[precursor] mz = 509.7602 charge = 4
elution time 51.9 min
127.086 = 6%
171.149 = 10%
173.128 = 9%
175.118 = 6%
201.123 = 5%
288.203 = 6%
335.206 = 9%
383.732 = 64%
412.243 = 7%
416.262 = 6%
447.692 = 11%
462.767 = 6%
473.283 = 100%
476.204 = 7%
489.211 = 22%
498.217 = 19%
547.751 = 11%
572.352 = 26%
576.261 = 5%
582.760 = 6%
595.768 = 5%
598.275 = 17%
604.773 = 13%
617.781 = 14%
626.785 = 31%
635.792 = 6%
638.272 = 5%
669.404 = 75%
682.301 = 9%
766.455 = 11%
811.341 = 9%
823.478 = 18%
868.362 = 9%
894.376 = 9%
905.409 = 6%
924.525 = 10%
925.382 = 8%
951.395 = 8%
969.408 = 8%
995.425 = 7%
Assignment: VVQTETETTVTGPPVGQLR plus an aluminium ion in place of three protons (+23.958 Da), site not determined
ID confidence: fairly confident
Also possible: none found
Neutral mass: 2035.012 Da
Peak identities:
171.149,a2
173.128,internal TV-28
175.118,y1
201.123,internal TV
288.203,y2
335.206,y6(2+)
383.732,y7(2+)
412.243,y8(2+)
416.262,y3
462.767,y9(2+)
473.283,y4
572.352,y5
669.404,y6
682.301,b6
766.455,y7
811.341,b7
823.478,y8
894.376,b8-18
924.525,y9
995.425,b9-18

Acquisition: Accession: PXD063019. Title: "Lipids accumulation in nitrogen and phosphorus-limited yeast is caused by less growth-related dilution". Species in the dataset: Yarrowia lipolytica and Rhodotorula toruloides. Recorded for this sample: strain: IFO0880; material: cells; method: label-free data-dependent acquisition, Orbitrap Fusion Lumos. Protease: trypsin. Fragmentation technique: HCD.